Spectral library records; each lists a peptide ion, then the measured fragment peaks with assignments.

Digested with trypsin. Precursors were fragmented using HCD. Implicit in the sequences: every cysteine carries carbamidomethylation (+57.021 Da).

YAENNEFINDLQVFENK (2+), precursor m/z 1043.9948
```text
peak 207.113 I=46 <a2>
peak 226.083 I=12 <int. EN-18>
peak 229.094 I=16 <int. NN>
peak 235.109 I=50 <b2>
peak 244.093 I=17 <int. EN>
peak 244.125 I=11 <y2-17>
peak 261.156 I=64 <y2>
peak 277.122 I=14 <int. EF>
peak 340.127 I=12 <int. ENN-18>
peak 341.110 I=17
peak 343.164 I=14 <int. IND>
peak 358.136 I=20 <int. ENN>
peak 364.150 I=15 <b3>
peak 372.189 I=27 <y3-18>
peak 390.199 I=31 <y3>
peak 391.162 I=14 <int. NEF>
peak 471.223 I=16 <int. NDLQ>
peak 537.268 I=100 <y4>
peak 558.191 I=12
peak 575.213 I=25 <b5-17>
peak 636.337 I=52 <y5>
peak 676.260 I=12
peak 687.231 I=16
peak 704.252 I=27 <b6-17>
peak 721.279 I=15 <b6>
peak 747.369 I=17 <y6-17>
peak 764.402 I=22 <y6>
peak 877.481 I=30 <y7>
peak 960.456 I=12
peak 992.511 I=31 <y8>
peak 993.502 I=16
peak 1026.545 I=30
peak 1106.548 I=82 <y9>
peak 1108.567 I=16
peak 1219.640 I=69 <y10>
peak 1281.658 I=14
peak 1366.697 I=51 <y11>
peak 1495.726 I=17 <y12>
peak 1496.754 I=14
peak 1609.786 I=15 <y13>
```
Match probability: 0.99